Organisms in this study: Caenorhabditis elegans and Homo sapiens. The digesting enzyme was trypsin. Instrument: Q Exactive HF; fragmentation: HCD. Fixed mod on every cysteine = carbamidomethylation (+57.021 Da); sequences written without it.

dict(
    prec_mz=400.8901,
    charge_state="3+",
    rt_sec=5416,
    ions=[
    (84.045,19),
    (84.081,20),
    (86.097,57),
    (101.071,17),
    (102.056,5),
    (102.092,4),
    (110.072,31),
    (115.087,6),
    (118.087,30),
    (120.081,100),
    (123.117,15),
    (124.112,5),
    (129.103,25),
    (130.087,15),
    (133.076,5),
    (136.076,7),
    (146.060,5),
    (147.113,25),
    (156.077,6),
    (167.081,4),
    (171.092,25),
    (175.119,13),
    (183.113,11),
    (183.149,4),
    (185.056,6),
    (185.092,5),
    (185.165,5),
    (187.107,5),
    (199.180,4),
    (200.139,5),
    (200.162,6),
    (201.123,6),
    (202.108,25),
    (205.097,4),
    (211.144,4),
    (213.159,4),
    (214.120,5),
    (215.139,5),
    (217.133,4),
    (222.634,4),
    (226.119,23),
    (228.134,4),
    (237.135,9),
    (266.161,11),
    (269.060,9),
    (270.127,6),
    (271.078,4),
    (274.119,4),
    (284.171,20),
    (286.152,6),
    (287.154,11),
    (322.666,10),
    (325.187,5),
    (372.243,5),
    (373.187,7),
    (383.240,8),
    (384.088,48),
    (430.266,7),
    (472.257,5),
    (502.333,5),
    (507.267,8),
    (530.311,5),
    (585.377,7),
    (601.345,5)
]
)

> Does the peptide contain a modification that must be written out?
None to report.

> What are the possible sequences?
FPQVQAFVHK
Match confidence: 99%

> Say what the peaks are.
imm(Q-NH3) at 84.045, imm(K-NH3) at 84.081, imm(Q) at 101.071, imm(H) at 110.072, imm(F) at 120.081, y1-H2O at 129.103, y1-NH3 at 130.087, y1 at 147.113, a2 at 217.133, y2-H2O at 266.161, y2 at 284.171, internal PQV at 325.187, b3 at 373.187, y3 at 383.240, b4 at 472.257, y4 at 530.311, y5 at 601.345

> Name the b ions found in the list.
b3 and b4.

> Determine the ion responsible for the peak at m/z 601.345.
The ion observed at m/z 601.345 is y5. It represents the last 5 residues (AFVHK), charge 1+.

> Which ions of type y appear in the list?
y1, y2, y3, y4 and y5.

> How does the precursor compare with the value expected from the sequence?
The deviation from the calculated m/z of 400.8890 is +2.8 ppm.